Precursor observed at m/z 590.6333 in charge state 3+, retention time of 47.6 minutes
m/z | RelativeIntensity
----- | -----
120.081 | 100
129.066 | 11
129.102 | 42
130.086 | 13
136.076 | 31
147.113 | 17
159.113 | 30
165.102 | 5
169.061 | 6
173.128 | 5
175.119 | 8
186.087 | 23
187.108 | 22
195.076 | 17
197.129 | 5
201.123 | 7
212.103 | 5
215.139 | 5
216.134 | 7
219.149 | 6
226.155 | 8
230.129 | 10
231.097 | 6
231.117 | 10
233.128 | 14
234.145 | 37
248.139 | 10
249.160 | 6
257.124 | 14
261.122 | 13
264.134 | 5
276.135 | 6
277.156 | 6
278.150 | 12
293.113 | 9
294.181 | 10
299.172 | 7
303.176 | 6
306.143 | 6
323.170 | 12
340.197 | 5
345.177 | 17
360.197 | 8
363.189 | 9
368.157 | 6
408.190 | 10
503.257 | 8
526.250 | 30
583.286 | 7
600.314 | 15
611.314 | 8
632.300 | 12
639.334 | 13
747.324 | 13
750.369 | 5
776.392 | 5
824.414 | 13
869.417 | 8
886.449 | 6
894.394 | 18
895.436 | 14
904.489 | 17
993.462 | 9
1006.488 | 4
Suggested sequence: NPKPYFQAGQIYESK [almost certain, 99%]
Modified residues: none; Molecular formula: C82H120N20O24; Precursor mass error: -0.2 ppm; Share of listed intensity explained: 66%; Bonds covered: 9 of 14; Measured neutral mass: 1768.878 Da
Assigned peaks: 147.113 is y1+, 234.145 is y2+, 363.189 is y3+, 526.250 is y4+, 639.334 is y5+, 824.414 is y7+, 212.103 is b2+, 340.197 is b3+, 600.314 is b5+, 129.102 is y1-H2O+, 130.086 is y1-NH3+, 216.134 is y2-H2O+, 345.177 is y3-H2O+, 750.369 is y6-NH3+, 1006.488 is y9-NH3+, 503.257 is y9-H2O++, 195.076 is b2-NH3+, 323.170 is b3-NH3+, 583.286 is b5-NH3+, 129.066 is int AG, 186.087 is int GQ, 226.155 is int PK, 233.128 is int PY-CO, 248.139 is int FQ-CO, 249.160 is int IY-CO, 257.124 is int QAG, 261.122 is int PY, 276.135 is int FQ, 277.156 is int IY, 293.113 is int YE, 299.172 is int GQI, 408.190 is int PYF, 120.081 is F immonium, 136.076 is Y immonium

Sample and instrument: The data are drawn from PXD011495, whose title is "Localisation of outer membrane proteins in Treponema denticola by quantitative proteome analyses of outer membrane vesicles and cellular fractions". Organism: Treponema denticola ATCC 35405. Experimental condition: strain: ATCC 35405. Cleavage enzyme: trypsin. Data were collected on Q Exactive.